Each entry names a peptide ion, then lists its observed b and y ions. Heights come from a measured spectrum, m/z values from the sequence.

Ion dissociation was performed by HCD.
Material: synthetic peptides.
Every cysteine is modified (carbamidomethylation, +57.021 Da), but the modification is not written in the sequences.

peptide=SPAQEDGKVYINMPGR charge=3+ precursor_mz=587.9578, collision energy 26
175.12 3 y1
185.09 29 b2
230.62 2 y4++
256.13 19 b3
329.19 37 y3
344.18 2 y6++
384.19 20 b4
407.19 4 b8++
425.72 7 y7++
456.72 14 b9++
460.23 21 y4
475.25 5 y8++
513.23 9 b5
538.26 19 b10++
567.81 24 y10++
574.28 79 y5
594.80 12 b11++
625.32 26 y11++
628.26 11 b6
651.82 5 b12++
685.28 3 b7
687.36 38 y6
689.84 63 y12++
717.34 6 b13++
753.87 50 y13++
789.39 100 y14++
813.37 13 b8
837.92 6 y15++
850.42 41 y7
912.44 10 b9
949.49 11 y8
1075.51 12 b10
1188.59 2 b11

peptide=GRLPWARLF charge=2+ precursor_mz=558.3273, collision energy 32
166.09 100 y1
214.13 9 b2
279.17 4 y2
327.21 5 b3
395.22 8 y6++
419.25 16 b7++
435.27 4 y3
475.79 3 b8++
506.31 3 y4
610.35 6 b5
681.38 10 b6
692.39 8 y5
789.44 28 y6
902.52 12 y7

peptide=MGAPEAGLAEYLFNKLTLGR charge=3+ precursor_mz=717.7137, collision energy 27
175.12 1 y1
189.07 46 b2
232.14 3 y2
260.11 48 b3
344.23 1 y6++
345.22 2 y3
357.16 2 b4
401.25 2 y7++
446.27 5 y4
474.78 2 y8++
486.20 3 b5
531.33 2 y9++
557.24 5 b6
559.36 6 y5
612.86 5 y10++
614.26 1 b7
677.38 4 y11++
687.45 2 y6
712.90 14 y12++
727.34 1 b8
769.44 5 y13++
797.95 32 y14++
801.49 4 y7
833.47 40 y15++
897.99 21 y16++
927.42 1 b10
946.52 100 y17++
948.56 5 y8
982.04 6 y18++
1010.55 36 y19++
1061.65 2 y9
1224.71 2 y10
1353.75 2 y11
1424.79 2 y12
1594.90 1 y14

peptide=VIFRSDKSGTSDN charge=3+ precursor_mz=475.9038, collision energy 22
133.06 20 y1
213.16 15 b2
248.09 3 y2
258.67 1 b4++
302.18 1 b5++
335.12 1 y3
359.70 1 b6++
360.23 1 b3
423.75 1 b7++
436.17 1 y4
467.26 1 b8++
493.19 1 y5
495.77 1 b9++
516.33 1 b4
533.74 1 y10++
546.30 1 b10++
580.22 1 y6
607.28 100 y11++
647.33 66 b12++
663.82 28 y12++
708.32 1 y7
718.39 1 b6
846.48 1 b7
933.52 1 b8

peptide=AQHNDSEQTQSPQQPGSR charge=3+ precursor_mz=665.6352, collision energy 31
175.12 3 y1
200.10 4 b2
208.62 3 y4++
262.15 2 y2
319.17 3 y3
327.14 1 b6++
336.67 1 y6++
337.16 7 b3
385.20 35 y7++
391.66 5 b7++
416.23 66 y4
428.72 9 y8++
451.20 4 b4
455.69 6 b8++
506.21 10 b9++
544.28 16 y5
566.23 8 b5
570.24 4 b10++
613.76 5 b11++
653.26 10 b6
672.34 10 y6
769.40 100 y7
772.85 1 y14++
782.31 22 b7
856.43 58 y8
910.36 21 b8
984.49 14 y9
1011.41 8 b9
1085.53 8 y10
1139.47 7 b10
1226.50 9 b11

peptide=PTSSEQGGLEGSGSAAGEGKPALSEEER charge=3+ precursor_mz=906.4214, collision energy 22
175.12 9 y1
199.11 40 b2
286.14 16 b3
304.16 23 y2
373.17 10 b4
465.73 10 y8++
502.21 38 b5
529.78 7 y9++
558.29 10 y10++
622.81 6 y11++
630.27 39 b6
686.84 16 y13++
722.36 14 y14++
794.38 11 y16++
837.90 12 y17++
857.40 20 b9
866.41 62 y18++
894.41 26 b20++
930.45 100 y8
930.93 62 y19++
986.44 28 b10
987.47 20 y20++
1015.98 33 y21++
1044.50 100 y22++
1108.52 67 y23++
1115.57 14 y10
1173.05 23 y24++
1207.55 13 b26++
1216.56 26 y25++
1260.08 60 y26++
1301.63 11 y12
1310.60 18 y27++

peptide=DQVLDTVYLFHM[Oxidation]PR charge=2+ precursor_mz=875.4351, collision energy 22
175.12 8 y1
244.09 56 b2
272.17 40 y2
343.16 74 b3
419.21 42 y3
456.25 21 b4
556.27 51 y4
571.27 19 b5
590.30 12 y9++
647.82 14 y10++
672.32 21 b6
703.33 70 y5
704.36 46 y11++
753.89 37 y12++
771.39 19 b7
816.42 51 y6
817.92 59 y13++
934.45 26 b8
979.48 100 y7
1047.54 19 b9
1078.55 26 y8
1179.60 38 y9
1194.60 8 b10
1294.62 53 y10
1331.66 21 b11
1407.71 33 y11
1478.70 17 b12
1506.78 9 y12

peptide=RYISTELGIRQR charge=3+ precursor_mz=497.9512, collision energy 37
175.12 31 y1
230.14 2 y3++
260.65 1 b4++
286.68 3 y4++
303.18 13 y2
315.20 8 y5++
320.17 8 b2
371.74 100 y6++
375.69 1 b6++
432.23 1 b7++
433.26 12 b3
436.26 3 y7++
459.28 3 y3
460.75 1 b8++
486.78 5 y8++
520.29 13 b4
530.30 20 y9++
572.36 1 y4
586.84 27 y10++
595.34 16 b10++
621.34 20 b5
629.38 6 y5
659.37 6 b11++
668.37 48 y11++
742.47 2 y6
750.38 45 b6
863.46 2 b7
871.51 1 y7
920.48 7 b8
972.56 1 y8
1033.57 2 b9
1059.59 2 y9
1172.67 1 y10
1335.74 1 y11

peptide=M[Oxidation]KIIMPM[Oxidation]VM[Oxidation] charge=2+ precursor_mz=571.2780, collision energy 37
166.05 100 y1
265.12 39 y2
276.14 11 b2
365.70 7 b6++
389.22 12 b3
412.16 7 y3
502.31 12 b4
509.21 50 y4
633.35 31 b5
877.43 8 b7

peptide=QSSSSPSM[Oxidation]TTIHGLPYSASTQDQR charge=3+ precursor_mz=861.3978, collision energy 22
216.10 10 b2
303.18 10 y2
477.19 3 b5
576.77 40 y10++
647.31 3 y5
659.29 2 b13++
715.83 13 b14++
730.35 7 y13++
734.34 7 y6
805.38 4 y7
837.42 4 y15++
845.89 3 b16++
887.94 4 y16++
892.41 4 y8
1004.97 7 y18++
1053.50 100 y19++
1055.48 3 y9
1097.02 19 y20++
1140.51 24 b22++
1140.53 24 y21++
1152.53 35 y10
1184.05 25 y22++
1227.56 11 y23++
1430.66 3 b14

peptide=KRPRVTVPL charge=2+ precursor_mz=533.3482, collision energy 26
229.15 92 y2
285.20 33 b2
369.74 11 b6++
419.27 44 b7++
469.30 35 y8++
781.49 100 y7
837.54 16 b7

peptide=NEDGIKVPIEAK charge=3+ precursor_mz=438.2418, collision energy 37
147.11 34 y1
218.15 56 y2
244.09 11 b2
279.17 39 y5++
347.19 33 y3
359.12 2 b3
392.75 3 y7++
416.14 10 b4
460.28 26 y4
477.80 3 y9++
529.23 1 b5
557.33 100 y5
656.40 16 y6
784.49 8 y7

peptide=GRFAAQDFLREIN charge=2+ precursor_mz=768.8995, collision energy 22
133.06 7 y1
214.13 8 b2
246.14 4 y2
361.20 3 b3
432.24 3 b4
531.29 4 y4
581.81 18 b10++
646.33 27 b11++
702.87 84 b12++
746.36 100 b7
791.44 83 y6
1323.67 6 y11